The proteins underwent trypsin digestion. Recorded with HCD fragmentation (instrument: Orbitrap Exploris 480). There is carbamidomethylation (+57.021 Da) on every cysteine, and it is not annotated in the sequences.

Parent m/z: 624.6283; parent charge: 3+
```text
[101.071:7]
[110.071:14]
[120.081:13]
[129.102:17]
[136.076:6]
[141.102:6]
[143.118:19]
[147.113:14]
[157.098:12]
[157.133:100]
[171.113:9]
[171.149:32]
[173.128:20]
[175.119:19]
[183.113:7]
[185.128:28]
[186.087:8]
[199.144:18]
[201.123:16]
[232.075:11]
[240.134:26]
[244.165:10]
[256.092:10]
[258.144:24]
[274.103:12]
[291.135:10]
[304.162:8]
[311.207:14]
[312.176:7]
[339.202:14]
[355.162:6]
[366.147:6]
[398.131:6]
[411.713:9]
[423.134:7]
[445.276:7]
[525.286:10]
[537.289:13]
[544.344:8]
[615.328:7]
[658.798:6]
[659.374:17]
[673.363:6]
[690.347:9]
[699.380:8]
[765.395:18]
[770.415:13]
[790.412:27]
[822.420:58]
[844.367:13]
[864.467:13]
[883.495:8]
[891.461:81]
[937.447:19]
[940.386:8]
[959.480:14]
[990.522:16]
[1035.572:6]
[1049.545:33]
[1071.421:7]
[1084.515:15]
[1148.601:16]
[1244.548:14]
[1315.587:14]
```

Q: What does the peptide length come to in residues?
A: Number of residues: 17.

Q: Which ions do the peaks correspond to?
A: 175.119 [y1 +R] | 312.176 [y2 +H] | 525.286 [y4 +NV] | 822.420 [y7 +PAE] | 411.713 [y7++] | 937.447 [y8 +D] | 1084.515 [y9 +F] | 1244.548 [y10 +C] | 1315.587 [y11 +A] | 844.367 [y15++] | 185.128 [b2 +AI] | 157.133 [a2] | 256.092 [DGT-H2O internal] | 274.103 [DGT internal] | 423.134 [CFD internal] | 110.071 [Imm-H] | 120.081 [Imm-F]

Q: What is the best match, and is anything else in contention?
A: AIDGTVACFDPAENVHR 99%
Apparently also in the isolation window: VGTVTMDVAGAVK/2 at m/z 624.34, with 147.113 [y1] | 157.098 [b2] | 258.144 [b3] | 445.276 [y5] | 544.344 [y6] | 659.374 [y7] | 790.412 [y8] | 891.461 [y9] | 990.522 [y10] | 1148.601 [y12]